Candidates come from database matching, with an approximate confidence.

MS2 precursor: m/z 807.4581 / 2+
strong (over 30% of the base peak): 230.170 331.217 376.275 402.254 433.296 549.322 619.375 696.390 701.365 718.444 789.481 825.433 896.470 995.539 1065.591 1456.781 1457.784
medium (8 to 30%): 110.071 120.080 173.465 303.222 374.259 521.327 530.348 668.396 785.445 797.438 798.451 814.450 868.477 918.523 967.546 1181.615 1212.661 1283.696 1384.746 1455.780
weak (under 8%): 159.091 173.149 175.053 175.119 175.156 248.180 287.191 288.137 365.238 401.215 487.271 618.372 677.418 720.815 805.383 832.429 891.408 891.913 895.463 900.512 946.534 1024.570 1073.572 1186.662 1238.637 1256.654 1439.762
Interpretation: (+229.16)-TAFFEAVWGK(+229.16)
Est. probability: 0.99
Other possibilities: nothing close
Monoisotopic mass: 1612.9019 Da
Precursor mass error: -0.2 ppm
Bond coverage: 9 of 9
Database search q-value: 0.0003
Protein: JmjC domain-containing protein (CTHT_0044410, G0S937)
Location: 329-338
Measured neutral mass: 1612.902 Da
Peak labels: imm F = 120.080; imm W = 159.091; intact tag = 230.170; a1 = 303.222; b1 = 331.217; a2 = 374.259; y1 = 376.275; b2 = 402.254; y2 = 433.296; a3 = 521.327; b3 = 549.322; y3 = 619.375; a4 = 668.396; b4 = 696.390; y4 = 718.444; y5 = 789.481; a5 = 797.438; prec-H2O^2 = 798.451; b5 = 825.433; a6 = 868.477; b6 = 896.470; y6-H2O = 900.512; y6 = 918.523; a7 = 967.546; b7 = 995.539; y7 = 1065.591; b8 = 1181.615; y8 = 1212.661; b9 = 1238.637; y9 = 1283.696

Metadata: The material is from Thermochaetoides thermophila. Sample details: strain: CGMCC 3.17990; material: mycelium; medium: CCM medium; time: 3 days growth; temperature: 30, 50 and 55 °C mixed in one TMT set; fraction: 7. Digestion: trypsin. Fragmentation by HCD; spectra measured on Q Exactive Plus.